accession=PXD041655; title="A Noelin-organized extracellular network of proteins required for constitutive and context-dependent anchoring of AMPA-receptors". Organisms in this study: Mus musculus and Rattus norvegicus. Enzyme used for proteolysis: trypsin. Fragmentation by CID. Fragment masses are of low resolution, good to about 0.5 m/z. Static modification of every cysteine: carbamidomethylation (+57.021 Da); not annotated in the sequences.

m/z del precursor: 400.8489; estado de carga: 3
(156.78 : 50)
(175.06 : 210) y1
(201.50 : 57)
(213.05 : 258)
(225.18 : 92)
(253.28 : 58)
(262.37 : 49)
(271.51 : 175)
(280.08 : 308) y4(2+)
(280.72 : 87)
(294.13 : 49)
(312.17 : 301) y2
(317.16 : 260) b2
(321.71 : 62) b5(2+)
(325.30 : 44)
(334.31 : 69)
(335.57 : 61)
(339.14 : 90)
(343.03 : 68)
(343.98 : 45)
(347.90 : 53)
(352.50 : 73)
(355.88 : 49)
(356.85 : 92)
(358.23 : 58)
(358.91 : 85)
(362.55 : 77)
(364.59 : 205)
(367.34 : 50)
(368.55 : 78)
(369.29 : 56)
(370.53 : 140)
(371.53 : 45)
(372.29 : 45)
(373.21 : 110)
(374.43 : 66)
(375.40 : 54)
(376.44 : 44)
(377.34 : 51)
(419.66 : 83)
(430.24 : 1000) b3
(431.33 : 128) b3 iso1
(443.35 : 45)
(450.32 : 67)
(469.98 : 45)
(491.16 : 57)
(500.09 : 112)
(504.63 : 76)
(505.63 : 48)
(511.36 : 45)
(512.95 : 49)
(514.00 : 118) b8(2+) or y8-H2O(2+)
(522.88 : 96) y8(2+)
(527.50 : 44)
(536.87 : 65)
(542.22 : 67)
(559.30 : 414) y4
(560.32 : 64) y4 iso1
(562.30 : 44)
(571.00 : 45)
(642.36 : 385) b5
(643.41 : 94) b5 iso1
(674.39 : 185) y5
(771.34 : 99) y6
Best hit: RCLPDCSHR (99%)
Calculated monoisotopic mass: 1199.5288 Da; Error: -3.3 ppm; Share of listed intensity explained: 51%; Bonds covered: 7 of 8; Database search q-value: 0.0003; Order not fixed by the main ion series: C6-S7